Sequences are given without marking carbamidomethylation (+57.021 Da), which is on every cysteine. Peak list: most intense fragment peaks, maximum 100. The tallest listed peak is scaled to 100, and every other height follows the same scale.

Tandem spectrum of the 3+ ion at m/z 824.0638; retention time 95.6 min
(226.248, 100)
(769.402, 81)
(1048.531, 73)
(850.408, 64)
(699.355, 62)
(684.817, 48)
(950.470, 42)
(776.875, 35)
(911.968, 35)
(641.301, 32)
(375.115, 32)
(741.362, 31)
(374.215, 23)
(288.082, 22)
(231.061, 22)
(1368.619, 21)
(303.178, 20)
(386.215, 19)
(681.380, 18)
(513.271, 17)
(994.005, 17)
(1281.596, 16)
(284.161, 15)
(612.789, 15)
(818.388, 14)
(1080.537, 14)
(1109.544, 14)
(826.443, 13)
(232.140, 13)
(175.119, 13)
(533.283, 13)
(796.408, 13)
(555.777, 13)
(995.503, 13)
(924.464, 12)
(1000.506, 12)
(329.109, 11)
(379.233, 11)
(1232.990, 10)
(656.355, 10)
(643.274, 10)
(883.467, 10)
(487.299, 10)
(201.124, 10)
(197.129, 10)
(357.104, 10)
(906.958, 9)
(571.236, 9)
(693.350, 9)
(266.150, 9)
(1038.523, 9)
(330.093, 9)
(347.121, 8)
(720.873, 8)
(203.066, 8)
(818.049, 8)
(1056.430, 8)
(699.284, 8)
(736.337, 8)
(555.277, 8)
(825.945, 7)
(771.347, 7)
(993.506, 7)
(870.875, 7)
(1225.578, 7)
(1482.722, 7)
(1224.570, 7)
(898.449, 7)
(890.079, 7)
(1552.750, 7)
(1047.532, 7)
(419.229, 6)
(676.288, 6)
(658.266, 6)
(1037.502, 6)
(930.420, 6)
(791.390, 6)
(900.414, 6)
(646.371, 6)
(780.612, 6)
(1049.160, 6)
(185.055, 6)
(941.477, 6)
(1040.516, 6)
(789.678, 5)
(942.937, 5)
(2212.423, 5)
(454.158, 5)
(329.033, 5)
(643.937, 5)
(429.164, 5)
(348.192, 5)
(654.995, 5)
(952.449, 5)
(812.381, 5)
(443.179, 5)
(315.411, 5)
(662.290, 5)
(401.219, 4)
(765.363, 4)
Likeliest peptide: DDGSPVSIFALSGN[Deamidated]NAQDGHLAAGR
Match probability: 98%
Competing matches: none
Mods: deamidation on N14; Chemical formula: C103H160N32O39; Monoisotopic mass: 2469.1520 Da; Precursor error: +7.1 ppm; Intensity explained: 53%; Backbone bonds with an ion: 21 of 24; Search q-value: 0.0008; Neutral mass: 2469.170 Da; Order not shown by the fragments: P5-V6, G19-H20
Fragment annotation:
* 175.119 = y(1) +R
* 232.140 = y(2) +G
* 303.178 = y(3) +A
* 374.215 = y(4) +A
* 487.299 = y(5) +L
* 681.380 = y(7) +GH
* 796.408 = y(8) +D
* 924.464 = y(9) +Q
* 995.503 = y(10) +A
* 1109.544 = y(11) +N
* 555.277 = y(11)^2+
* 1224.570 = y(12) +N[Deamidated]
* 612.789 = y(12)^2+
* 1281.596 = y(13) +G
* 641.301 = y(13)^2+
* 1368.619 = y(14) +S
* 684.817 = y(14)^2+
* 741.362 = y(15)^2+ +L
* 1552.750 = y(16) +A
* 776.875 = y(16)^2+
* 850.408 = y(17)^2+ +F
* 906.958 = y(18)^2+ +I
* 950.470 = y(19)^2+ +S
* 1048.531 = y(21)^2+ +PV
* 231.061 = b(2) +DD
* 288.082 = b(3) +G
* 375.115 = b(4) +S
* 571.236 = b(6) +PV
* 658.266 = b(7) +S
* 771.347 = b(8) +I
* 898.449 = y(18)-NH3^2+
* 357.104 = b(4)-H2O
* 454.158 = b(5)-H2O
* 900.414 = b(9)-H2O
* 203.066 = a(2)
* 347.121 = a(4)
* 818.049 = precursor-H2O^3+
* 818.388 = precursor-NH3^3+
* 197.129 = internal PV
* 201.124 = internal SI
* 266.150 = internal SPV-H2O
* 284.161 = internal SPV
* 348.192 = internal SIF
* 419.229 = internal SIFA
* 1225.578 = y(12) M+1

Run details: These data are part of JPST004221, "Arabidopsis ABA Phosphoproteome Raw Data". organism=Arabidopsis thaliana. Sample details: strain: Col-0; genotype: wild type; material: root; treatment: abscisic acid (ABA); dose: 50 µM; time: 0 min; extract: phosphopeptide enrichment (HAMMOC). Peptides were generated by digestion with trypsin. For these measurements the instrument was Q Exactive and fragmentation was done by HCD.